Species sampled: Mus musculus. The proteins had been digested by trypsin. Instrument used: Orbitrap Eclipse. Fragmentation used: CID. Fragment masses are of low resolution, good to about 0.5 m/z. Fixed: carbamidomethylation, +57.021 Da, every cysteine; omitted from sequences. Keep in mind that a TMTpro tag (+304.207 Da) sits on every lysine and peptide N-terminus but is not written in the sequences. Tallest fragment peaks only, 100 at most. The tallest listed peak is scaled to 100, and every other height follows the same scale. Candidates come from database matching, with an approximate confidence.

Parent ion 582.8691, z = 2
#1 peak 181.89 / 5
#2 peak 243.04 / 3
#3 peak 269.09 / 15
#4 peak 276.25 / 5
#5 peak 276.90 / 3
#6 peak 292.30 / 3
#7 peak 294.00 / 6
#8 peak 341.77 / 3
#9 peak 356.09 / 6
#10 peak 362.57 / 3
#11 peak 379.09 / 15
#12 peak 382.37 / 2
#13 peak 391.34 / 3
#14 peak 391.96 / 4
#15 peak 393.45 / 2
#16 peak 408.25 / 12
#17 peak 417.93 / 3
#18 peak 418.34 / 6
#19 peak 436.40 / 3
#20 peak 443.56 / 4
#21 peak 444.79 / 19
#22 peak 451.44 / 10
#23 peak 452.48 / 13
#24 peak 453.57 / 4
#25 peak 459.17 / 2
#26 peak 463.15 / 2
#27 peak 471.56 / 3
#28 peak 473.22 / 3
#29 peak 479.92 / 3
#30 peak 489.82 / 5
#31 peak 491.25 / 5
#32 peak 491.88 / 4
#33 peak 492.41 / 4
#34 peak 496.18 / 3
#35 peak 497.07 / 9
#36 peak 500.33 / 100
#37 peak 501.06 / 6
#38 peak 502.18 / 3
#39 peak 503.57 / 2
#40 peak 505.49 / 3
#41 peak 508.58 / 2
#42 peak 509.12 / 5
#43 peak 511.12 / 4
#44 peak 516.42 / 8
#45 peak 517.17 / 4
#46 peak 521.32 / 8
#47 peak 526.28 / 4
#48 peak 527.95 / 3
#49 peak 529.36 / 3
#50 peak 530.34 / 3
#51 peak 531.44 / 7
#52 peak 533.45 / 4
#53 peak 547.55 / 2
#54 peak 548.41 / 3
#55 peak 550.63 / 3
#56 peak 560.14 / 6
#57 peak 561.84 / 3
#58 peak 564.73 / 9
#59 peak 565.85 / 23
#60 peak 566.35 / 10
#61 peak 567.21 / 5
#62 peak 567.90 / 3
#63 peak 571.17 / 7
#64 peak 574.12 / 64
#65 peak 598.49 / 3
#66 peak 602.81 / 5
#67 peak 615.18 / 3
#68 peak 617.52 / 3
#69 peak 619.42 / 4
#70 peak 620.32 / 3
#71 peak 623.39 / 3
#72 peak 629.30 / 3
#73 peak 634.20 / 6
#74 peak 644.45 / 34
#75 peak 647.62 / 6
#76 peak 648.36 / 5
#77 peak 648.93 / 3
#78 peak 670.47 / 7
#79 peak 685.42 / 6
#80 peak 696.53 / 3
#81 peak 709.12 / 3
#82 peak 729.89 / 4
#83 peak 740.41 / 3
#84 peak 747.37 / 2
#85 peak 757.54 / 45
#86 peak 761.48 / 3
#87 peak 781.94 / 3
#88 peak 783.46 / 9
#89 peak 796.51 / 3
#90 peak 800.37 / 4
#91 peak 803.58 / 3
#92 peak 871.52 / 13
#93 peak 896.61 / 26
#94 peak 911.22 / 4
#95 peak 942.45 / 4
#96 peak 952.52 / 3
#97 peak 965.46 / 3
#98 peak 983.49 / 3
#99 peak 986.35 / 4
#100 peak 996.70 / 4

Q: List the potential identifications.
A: {"LLLLNQF": 0.95}

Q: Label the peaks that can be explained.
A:
408.25 y3
418.34 b1
521.32 y4
531.44 b2
574.12 parent-H2O 2+
644.45 b3
747.37 y6
757.54 b4
871.52 b5

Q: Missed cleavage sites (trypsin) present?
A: Zero.

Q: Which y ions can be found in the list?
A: y3, y4 and y6.